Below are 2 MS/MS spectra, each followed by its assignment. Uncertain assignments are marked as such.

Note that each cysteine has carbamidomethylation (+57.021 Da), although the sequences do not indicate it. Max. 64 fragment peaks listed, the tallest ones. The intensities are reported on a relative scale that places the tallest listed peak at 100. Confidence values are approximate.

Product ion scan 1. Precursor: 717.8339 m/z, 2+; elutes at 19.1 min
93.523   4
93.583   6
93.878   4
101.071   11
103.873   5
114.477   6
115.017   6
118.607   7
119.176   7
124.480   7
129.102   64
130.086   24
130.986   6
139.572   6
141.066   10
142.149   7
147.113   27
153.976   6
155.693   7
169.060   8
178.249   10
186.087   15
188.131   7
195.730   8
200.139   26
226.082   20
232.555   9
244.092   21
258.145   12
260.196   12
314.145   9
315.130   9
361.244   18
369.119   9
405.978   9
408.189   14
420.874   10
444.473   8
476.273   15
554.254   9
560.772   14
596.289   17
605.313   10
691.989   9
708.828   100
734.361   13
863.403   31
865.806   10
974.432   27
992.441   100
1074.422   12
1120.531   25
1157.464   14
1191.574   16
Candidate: NAEKEETDEEIK
P(correct): 0.75
Identified fragments: y1-H2O 129.102, y1-NH3 130.086, y1 147.113, b2-NH3 169.060, b2 186.087, int. EK 258.145, y2 260.196, b3 315.130, b5-H2O 554.254, y9^2+ 560.772, parent-H2O^2+ 708.828, y6 734.361, y7 863.403, y8-H2O 974.432, y8 992.441, y9 1120.531, b10-H2O 1157.464

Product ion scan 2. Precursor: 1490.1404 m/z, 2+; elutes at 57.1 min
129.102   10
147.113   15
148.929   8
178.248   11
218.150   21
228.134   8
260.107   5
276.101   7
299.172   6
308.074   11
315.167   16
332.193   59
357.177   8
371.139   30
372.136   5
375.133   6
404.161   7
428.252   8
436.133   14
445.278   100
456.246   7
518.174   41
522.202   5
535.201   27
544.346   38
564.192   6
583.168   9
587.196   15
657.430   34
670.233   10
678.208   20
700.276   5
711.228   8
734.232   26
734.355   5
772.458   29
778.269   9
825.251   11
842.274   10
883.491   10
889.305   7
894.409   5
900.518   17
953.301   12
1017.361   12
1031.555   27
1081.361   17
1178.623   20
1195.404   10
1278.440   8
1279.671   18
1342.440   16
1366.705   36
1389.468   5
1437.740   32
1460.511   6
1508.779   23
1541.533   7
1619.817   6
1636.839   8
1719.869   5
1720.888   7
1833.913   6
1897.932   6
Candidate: QM(ox)QMCM(ox)QQNMQAASTFMQDLVLNAK
P(correct): 0.55
Not ruled out: QMQM(ox)CM(ox)QQNMQAASTFMQDLVLNAK (0.35)
These differ only in where the modification sits.
Identified fragments (best match): y1-H2O 129.102, y1 147.113, y2 218.150, int. LN 228.134, int. QM 260.107, b2 276.101, int. LNA 299.172, int. CM(ox) 308.074, y3-NH3 315.167, y3 332.193, int. QDL 357.177, int. MQD 375.133, b3 404.161, y4-NH3 428.252, int. CM(ox)Q 436.133, y4 445.278, int. QDLV 456.246, b4-NH3 518.174, int. FMQD 522.202, b4 535.201, y5 544.346, int. CM(ox)QQ 564.192, y6 657.430, b5-NH3 678.208, y7 772.458, b6-CH4SO 778.269, b6 842.274, y8-NH3 883.491, y8 900.518, b7-NH3 953.301, y9 1031.555, b8-NH3 1081.361, y10 1178.623, b9-NH3 1195.404, y11 1279.671, y12 1366.705, y13 1437.740, y14 1508.779, y15-NH3 1619.817, y15 1636.839

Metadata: This sample is of Prevotella intermedia ATCC 25611 = DSM 20706 origin. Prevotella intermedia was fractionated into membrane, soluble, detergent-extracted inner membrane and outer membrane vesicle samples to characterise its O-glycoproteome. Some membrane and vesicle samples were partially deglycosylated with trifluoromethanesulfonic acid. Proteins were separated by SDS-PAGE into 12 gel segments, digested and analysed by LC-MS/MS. Sample conditions: strain: ATCC 25611. The enzyme used for digestion was trypsin. Tandem mass spectra were obtained on Orbitrap Fusion Lumos.